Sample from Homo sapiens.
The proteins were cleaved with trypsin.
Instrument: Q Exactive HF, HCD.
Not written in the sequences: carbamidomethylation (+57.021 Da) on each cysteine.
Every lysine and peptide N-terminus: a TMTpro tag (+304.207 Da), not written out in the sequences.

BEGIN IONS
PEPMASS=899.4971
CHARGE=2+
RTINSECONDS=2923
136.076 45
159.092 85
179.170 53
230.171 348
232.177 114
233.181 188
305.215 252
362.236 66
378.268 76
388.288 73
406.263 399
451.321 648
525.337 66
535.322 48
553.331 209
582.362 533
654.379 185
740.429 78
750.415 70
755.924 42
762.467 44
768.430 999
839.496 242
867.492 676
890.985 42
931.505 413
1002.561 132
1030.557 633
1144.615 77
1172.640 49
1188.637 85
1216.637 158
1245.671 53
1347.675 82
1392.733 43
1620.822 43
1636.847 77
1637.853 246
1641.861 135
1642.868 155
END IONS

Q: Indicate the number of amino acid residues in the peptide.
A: The peptide has 9 residues.

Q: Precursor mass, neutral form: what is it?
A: Neutral mass = 2 × (m/z − 1.00728) = 1796.980 Da.

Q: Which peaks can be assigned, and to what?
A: b4+ at 768.430, b5+ at 867.492, y1+ at 451.321, b6+ at 1030.557, y2+ at 582.362, y4+ at 931.505, b1+ at 406.263, whole tag at 305.215, a5+ at 839.496, b2+ at 553.331, b3+ at 654.379, b7+ at 1216.637, a6+ at 1002.561, a7+ at 1188.637, imm(W) at 159.092, b8+ at 1347.675, a4+ at 740.429, y6+ at 1144.615, a1+ at 378.268, b4-H2O+ at 750.415, a2+ at 525.337, y7+ at 1245.671, b2-H2O+ at 535.322, imm(Y) at 136.076, y8+ at 1392.733, prec-NH3++ at 890.985

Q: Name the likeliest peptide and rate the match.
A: {"TFTNVYWMK": "very high"}

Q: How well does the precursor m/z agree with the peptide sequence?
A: The error is +0.9 ppm relative to the theoretical m/z of 899.4963.

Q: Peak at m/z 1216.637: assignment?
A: Ion: b7+. m/z: 1216.637. Corresponds to the first 7 residues (TFTNVYW), charge 1+.